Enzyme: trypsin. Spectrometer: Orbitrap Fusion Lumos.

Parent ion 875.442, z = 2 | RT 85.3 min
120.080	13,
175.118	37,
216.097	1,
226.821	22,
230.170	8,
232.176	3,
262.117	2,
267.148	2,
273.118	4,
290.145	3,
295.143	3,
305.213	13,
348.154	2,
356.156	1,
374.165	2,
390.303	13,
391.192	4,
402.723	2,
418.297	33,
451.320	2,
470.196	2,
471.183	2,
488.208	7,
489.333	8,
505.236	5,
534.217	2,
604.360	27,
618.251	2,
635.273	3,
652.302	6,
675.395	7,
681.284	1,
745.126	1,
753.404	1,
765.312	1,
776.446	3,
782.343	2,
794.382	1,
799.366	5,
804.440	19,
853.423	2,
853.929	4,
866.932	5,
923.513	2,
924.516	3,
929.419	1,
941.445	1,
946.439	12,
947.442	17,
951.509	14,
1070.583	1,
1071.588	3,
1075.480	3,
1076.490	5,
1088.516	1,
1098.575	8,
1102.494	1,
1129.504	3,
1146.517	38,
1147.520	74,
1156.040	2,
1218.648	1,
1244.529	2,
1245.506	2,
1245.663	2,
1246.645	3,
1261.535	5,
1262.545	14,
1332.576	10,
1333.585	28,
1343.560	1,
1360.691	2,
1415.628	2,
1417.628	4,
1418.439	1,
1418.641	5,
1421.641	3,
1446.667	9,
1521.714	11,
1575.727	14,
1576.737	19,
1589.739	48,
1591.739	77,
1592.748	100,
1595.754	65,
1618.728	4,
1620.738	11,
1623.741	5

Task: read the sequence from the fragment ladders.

Converting the precursor at m/z 875.442 (2+) to neutral mass gives 1748.869 Da.

y-ion series, C-terminus onward, starting at 19.018 (water plus a proton):
y1 175.118: +156.100 = R
y2 290.145: +115.027 = D
y3 391.192: +101.047 = T
y4 505.236: +114.044 = N
y5 652.302: +147.066 = F
y6 799.366: +147.064 = F
y7 946.439: +147.073 = F
y8 1075.480: +129.041 = E
y9 1146.517: +71.037 = A
y10 1261.535: +115.018 = D
y11 1332.576: +71.041 = A
Final y -> MH+: 417.30 = L/I with the terminal +304.21

The b series is read from the N-terminus and starts from a proton (1.007):
b1 418.297: +417.290 = L/I with the terminal +304.21
b2 489.333: +71.036 = A
b3 604.360: +115.027 = D
b4 675.395: +71.035 = A
b5 804.440: +129.045 = E
b6 951.509: +147.069 = F
b7 1098.575: +147.066 = F

[TMTpro]-LADAEFFFNTDR matches; calculated mass 1748.869 Da. The masses do not tell L from I, so that choice is not read from the ladders.

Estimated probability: 0.99
Peak identities:
1146.517  y9+
175.118  y1+
418.297  b1+
604.360  b3+
804.440  b5+
951.509  b6+
120.080  F immonium
390.303  a1+
305.213  intact tag
946.439  y7+
1332.576  y11+
1098.575  b7+
489.333  b2+
488.208  y4-NH3+
675.395  b4+
652.302  y5+
1261.535  y10+
505.236  y4+
799.366  y6+
866.932  precursor-NH3++
273.118  y2-NH3+
391.192  y3+
1075.480  y8+
776.446  a5+
635.273  y5-NH3+
290.145  y2+
348.154  internal AEF
374.165  y3-NH3+
923.513  a6+
782.343  y6-NH3+
929.419  y7-NH3+
1070.583  a7+